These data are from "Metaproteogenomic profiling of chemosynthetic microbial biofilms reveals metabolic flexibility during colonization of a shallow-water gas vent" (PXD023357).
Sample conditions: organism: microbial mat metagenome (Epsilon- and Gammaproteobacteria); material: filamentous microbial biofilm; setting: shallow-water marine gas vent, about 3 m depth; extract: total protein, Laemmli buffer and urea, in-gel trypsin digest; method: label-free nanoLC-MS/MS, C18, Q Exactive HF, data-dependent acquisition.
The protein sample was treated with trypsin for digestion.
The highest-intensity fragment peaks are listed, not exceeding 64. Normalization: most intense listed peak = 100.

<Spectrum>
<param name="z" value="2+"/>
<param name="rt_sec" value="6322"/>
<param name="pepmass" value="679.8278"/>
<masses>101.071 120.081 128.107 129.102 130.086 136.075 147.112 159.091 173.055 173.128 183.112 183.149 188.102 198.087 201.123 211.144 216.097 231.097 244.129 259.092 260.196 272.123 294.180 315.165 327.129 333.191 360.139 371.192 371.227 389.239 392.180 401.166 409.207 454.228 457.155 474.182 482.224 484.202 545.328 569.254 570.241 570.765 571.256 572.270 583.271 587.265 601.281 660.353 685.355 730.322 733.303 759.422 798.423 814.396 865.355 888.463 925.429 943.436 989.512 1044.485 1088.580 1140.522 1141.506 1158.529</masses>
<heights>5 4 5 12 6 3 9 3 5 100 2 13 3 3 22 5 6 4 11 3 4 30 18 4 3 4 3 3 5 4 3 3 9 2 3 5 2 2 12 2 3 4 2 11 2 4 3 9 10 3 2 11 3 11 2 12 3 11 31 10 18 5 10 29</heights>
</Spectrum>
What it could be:
* TVNTEELYDFK	0.99
Formula: C61H91N13O22 | Error: +0.7 ppm | Share of listed intensity explained: 58% | Bonds covered: 9 of 10 | Precursor neutral mass: 1357.641 Da | Residues the ladder does not order: T1-V2
Peak identities:
120.08,imm. F
129.10,y1-18
130.09,y1-17
136.08,imm. Y
147.11,y1
173.13,a2
183.11,b2-18
188.10,internal NT-28
198.09,internal NT-18
201.12,b2
216.10,internal NT
231.10,internal TE
259.09,internal EE
294.18,y2
315.17,b3
360.14,internal TEE
392.18,y3-17
409.21,y3
474.18,internal NTEE
570.77,y9-18^2
571.26,y9-17^2
572.27,y4
685.36,y5
814.40,y6
925.43,y7-18
943.44,y7
1044.49,y8
1140.52,y9-18
1141.51,y9-17
1158.53,y9